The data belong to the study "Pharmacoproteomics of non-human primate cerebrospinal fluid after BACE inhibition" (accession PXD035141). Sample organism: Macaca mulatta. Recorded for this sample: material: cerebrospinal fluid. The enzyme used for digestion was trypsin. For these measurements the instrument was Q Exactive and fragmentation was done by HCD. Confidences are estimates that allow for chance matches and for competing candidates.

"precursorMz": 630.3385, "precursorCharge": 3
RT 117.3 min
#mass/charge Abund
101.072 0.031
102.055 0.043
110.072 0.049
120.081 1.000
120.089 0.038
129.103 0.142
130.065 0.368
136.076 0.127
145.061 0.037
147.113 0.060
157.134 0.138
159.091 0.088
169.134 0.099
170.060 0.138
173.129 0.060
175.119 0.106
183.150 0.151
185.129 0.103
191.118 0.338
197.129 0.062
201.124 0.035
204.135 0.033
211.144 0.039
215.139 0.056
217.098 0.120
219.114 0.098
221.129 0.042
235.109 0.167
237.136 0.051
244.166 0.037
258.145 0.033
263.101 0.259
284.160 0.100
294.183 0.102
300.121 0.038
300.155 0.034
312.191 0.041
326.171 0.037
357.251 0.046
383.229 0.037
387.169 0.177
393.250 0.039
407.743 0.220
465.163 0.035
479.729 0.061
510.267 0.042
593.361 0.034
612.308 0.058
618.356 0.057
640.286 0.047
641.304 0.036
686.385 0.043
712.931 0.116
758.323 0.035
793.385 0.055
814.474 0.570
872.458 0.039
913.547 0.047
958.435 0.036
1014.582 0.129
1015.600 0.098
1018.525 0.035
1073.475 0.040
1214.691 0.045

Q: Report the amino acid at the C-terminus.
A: K = lysine.

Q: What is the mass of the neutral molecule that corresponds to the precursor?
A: 1887.994 Da = 3 × (m/z − 1.00728).

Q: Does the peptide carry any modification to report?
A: No modification to report.

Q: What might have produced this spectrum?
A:
1. FDSDPITVTVPVEVSRK, probability 99%

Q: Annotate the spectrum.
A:
  120.081 imm(F)
  814.474 y7
  263.101 b2
  407.743 y7++
  235.109 a2
  183.150 PI-CO internal
  129.103 y1-H2O
  1014.582 y9
  712.931 y13++
  294.183 PIT-H2O internal
  169.134 VP-CO internal
  197.129 VP internal
  173.129 TV-CO internal
  147.113 y1
  618.356 y5
  215.139 IT internal
  913.547 y8
  1214.691 y11
  102.055 imm(E)
  312.191 PIT internal
  211.144 PI internal
  300.121 SDP internal
  326.171 DPI internal
  958.435 b9-H2O
  201.124 TV internal
  758.323 b7-H2O
  465.163 b4

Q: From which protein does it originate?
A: Clusterin (CLU, A0A5F7ZJ02), residues 450 to 466.

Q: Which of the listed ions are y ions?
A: y1, y5, y7, y8, y9, y11 and y13.

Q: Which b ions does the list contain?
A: b2 and b4.

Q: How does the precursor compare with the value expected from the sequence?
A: Since the calculated m/z is 630.3387, the error works out to -0.3 ppm.